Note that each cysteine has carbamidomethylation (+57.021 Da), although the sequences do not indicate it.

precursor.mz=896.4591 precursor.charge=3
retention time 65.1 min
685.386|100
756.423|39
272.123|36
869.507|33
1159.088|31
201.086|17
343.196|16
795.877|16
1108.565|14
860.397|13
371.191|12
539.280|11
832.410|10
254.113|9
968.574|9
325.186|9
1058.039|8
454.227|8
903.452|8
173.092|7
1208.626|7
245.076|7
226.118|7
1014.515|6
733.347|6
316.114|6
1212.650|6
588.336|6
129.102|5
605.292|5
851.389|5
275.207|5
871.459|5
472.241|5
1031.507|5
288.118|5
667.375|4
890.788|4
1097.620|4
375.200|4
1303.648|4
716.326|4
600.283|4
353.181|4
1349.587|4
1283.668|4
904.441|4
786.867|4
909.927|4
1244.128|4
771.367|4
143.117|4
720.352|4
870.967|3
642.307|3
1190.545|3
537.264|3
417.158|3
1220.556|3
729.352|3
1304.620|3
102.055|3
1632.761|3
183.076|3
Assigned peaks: 275.207 y2, 588.336 y5, 685.386 y6, 343.196 y6++, 756.423 y7, 869.507 y8, 968.574 y9, 1097.620 y10, 1212.650 y11, 1283.668 y12, 870.967 y16++, 1014.515 y19++, 1058.039 y20++, 1108.565 y21++, 1159.088 y22++, 1208.626 y23++, 1244.128 y24++, 201.086 b2, 272.123 b3, 371.191 b4, 472.241 b5, 832.410 b9, 1190.545 b12, 1303.648 b13, 795.877 b16++, 860.397 b17++, 909.927 b18++, 129.102 y1-H2O, 667.375 y6-H2O, 183.076 b2-H2O, 254.113 b3-H2O, 353.181 b4-H2O, 454.227 b5-H2O, 642.307 b7-H2O, 729.352 b15-H2O++, 786.867 b16-H2O++, 851.389 b17-H2O++, 102.055 a1, 173.092 a2, 890.788 prec-NH3+++, 245.076 DE internal, 288.118 TAD internal, 316.114 ADE internal, 417.158 TADE internal, 539.280 PPSEK internal
Call: EAAVTTSTADKDLTADEVLAPPSEKK, probability 99%
Modifications: none
Elemental formula: C114H191N29O45
Monoisotopic mass: 2686.3549 Da
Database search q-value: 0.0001
Protein match: Uncharacterized protein (AXG93_2381s1380, A0A176VQ56)
Residues the ladder does not order: E1-A2, T8-A9, K11-D12, P22-E24
Another precursor seems to contribute: KQANTNNVAEEAAEDAQAVQTEGNGK, charge 3, m/z 896.42; its peaks: 375.200 y4, 733.347 y7, 771.367 b7, 903.452 y9, 1031.507 y10

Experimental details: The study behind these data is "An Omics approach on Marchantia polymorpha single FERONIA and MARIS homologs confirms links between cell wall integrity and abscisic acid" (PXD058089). The analysed material came from Marchantia polymorpha. The proteins underwent trypsin digestion. How were the spectra acquired? On Q Exactive Plus, using HCD.